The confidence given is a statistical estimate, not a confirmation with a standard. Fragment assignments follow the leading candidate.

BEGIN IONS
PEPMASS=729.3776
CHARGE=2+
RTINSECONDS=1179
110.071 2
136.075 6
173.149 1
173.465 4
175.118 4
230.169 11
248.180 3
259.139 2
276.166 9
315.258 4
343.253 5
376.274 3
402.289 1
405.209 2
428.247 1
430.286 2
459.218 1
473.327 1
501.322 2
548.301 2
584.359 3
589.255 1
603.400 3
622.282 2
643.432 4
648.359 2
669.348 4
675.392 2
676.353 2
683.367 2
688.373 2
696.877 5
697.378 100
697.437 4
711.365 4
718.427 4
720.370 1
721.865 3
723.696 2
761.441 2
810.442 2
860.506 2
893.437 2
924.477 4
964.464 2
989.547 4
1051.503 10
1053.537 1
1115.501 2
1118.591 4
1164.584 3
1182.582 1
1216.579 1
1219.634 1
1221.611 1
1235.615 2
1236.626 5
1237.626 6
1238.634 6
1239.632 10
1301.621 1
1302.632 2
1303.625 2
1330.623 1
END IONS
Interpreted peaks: y1 (175.12), y2 (276.17), y3 (405.21), y9 (1115.50), b1 (343.25), b2 (430.29), b3 (501.32), b4 (648.36), b5 (761.44), b7 (1053.54), b8 (1182.58), y2-NH3 (259.14), y7-CH4SO (893.44), y8-CH4SO (964.46), y9-CH4SO (1051.50), b4-CH4SO (584.36), b6-CH4SO (860.51), b7-CH4SO (989.55), b8-CH4SO (1118.59), b8-H2O (1164.58), b9-CH4SO (1219.63), a1 (315.26), a2 (402.29), a3 (473.33), prec-CH4SO²⁺ (697.38), prec-H2O²⁺ (720.37), imm Y (136.08), whole tag (230.17)
Putative IDs:
1. (tmt)-ISAM(ox)IYEETR, 0.99
Mods: a TMT 6/10/11-plex tag on the N-terminus and oxidation on M4
Molecular formula: C60[13C]4H105N14[15N]O21S
Precursor error: -1.9 ppm
Intensity explained: 65%
Cleavages seen: 8 of 9
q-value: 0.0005
Taxon: Chaetomium thermophilum
Neutral mass: 1456.741 Da
Order not shown by the fragments: Y6-E7

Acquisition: Sample from Thermochaetoides thermophila. Conditions of this sample: strain: CGMCC 3.17990; material: mycelium; medium: CCM medium; time: 3 days growth; temperature: 30, 50 and 55 °C mixed in one TMT set; fraction: 18. Cleavage enzyme: trypsin. The spectra come from Q Exactive Plus, and fragmentation was by HCD.